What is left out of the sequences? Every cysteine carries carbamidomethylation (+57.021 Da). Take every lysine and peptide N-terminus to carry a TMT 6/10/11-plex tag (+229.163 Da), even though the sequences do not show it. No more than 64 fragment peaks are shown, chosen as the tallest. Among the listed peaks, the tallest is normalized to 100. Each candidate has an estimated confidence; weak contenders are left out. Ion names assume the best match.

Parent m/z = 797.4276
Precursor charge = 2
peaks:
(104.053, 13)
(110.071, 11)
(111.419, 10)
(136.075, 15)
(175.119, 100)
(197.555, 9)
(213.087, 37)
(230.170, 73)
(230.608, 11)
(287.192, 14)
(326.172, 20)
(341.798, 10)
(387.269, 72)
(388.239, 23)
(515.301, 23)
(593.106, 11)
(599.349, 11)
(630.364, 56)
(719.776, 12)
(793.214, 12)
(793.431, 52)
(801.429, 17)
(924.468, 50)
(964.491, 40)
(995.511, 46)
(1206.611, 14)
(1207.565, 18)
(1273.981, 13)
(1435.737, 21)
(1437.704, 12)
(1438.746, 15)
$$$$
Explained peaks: y1+ (175.119); y3+ (387.269); y5+ (599.349); y7+ (801.429); y8+ (964.491); y10+ (1206.611); b1+ (287.192); b2+ (388.239); b4+ (630.364); b5+ (793.431); b6+ (924.468); b7+ (995.511); int PD (213.087); int PDI (326.172); Imm-M (104.053); Imm-Y (136.075); intact tag (230.170)
Proposed peptide: GTIEYMAPDIVR - 99%
Modified residues: only the fixed ones
Molecular formula: C68[13C]4H117N16[15N]O21S
Error: -1.8 ppm
Protein: Ribosomal protein S6 kinase alpha-5 (RPS6KA5, O75582)
Taxon: Homo sapiens
Observed mass: 1592.841 Da
Termini: one end was not made by the enzyme
Residues whose order the peaks leave open: I3-E4, P8-D9, I10-V11

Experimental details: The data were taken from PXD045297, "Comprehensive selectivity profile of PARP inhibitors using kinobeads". The sample was taken from Homo sapiens. Experimental condition: material: lysate mix of HEK293, K-562, HepG2 cells and placenta; method: kinobeads pull-down, TMT labelled. Digestion protease: trypsin.